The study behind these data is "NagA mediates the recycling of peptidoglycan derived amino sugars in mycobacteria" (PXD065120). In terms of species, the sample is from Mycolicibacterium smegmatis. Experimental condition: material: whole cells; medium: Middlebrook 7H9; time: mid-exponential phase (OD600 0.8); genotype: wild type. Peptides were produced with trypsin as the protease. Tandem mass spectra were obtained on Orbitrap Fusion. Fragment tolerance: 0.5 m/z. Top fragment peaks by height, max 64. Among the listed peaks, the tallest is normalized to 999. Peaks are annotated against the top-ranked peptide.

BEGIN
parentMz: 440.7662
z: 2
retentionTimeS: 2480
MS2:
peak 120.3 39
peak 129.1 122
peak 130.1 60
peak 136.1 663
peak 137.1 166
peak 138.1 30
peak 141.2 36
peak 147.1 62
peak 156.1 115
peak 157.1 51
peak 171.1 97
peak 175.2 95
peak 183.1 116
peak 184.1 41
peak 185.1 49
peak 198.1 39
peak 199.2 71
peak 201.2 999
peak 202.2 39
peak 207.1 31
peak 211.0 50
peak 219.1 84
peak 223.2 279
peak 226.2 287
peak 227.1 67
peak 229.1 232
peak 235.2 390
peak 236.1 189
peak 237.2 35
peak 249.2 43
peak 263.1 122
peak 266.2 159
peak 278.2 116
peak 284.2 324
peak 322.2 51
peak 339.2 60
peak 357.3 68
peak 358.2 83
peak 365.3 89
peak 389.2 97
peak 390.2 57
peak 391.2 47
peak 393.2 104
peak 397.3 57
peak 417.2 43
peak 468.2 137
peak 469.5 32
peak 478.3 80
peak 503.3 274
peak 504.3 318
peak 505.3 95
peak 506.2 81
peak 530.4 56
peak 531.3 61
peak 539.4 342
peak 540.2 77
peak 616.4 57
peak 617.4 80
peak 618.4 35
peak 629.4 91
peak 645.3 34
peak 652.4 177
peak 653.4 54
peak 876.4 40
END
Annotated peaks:
147.1,y1 +K
284.2,y2 +H
397.3,y3 +L
468.2,y4 +A
539.4,y5 +A
652.4,y6 +I
229.1,b2 +DL
129.1,y1-H2O
266.2,y2-H2O
211.0,b2-H2O
201.2,a2
540.2,y5 13C
653.4,y6 13C
ID: DLIAALHK
Reliability: very strong, 99%
Modifications: none
Formula: C40H69N11O11
Theoretical neutral mass: 879.5178 Da
Error: +0.1 ppm
Share of listed intensity explained: 34%
Cleavages seen: 6 of 7
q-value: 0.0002
Stretches of unproven order: D1-L2